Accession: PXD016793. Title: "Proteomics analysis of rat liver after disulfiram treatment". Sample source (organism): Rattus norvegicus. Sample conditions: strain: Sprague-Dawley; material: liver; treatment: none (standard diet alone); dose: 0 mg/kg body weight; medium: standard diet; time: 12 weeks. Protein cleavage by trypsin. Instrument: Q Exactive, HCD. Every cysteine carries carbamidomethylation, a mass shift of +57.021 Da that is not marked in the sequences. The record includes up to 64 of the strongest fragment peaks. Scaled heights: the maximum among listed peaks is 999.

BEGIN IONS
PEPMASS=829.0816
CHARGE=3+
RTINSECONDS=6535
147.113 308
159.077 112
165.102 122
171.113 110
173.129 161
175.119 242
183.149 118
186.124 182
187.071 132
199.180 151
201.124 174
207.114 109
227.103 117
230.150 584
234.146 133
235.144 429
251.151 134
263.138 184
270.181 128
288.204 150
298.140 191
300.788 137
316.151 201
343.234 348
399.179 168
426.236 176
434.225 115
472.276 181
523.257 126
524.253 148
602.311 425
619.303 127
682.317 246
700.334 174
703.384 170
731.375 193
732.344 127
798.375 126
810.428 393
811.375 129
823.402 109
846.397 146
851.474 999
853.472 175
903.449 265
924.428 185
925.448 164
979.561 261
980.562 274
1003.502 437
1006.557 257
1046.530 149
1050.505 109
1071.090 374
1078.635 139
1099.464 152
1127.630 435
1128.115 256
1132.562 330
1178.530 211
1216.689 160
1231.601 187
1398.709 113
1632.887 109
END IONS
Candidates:
- FNHFSLNLNTN(deam)HGHILLDYSK | 30%
Precursor neutral mass: 2484.223 Da
Labelled peaks: 147.113 (y1); 234.146 (y2); 399.179 (b3); 823.402 (parent-NH3+++); 1398.709 (y12)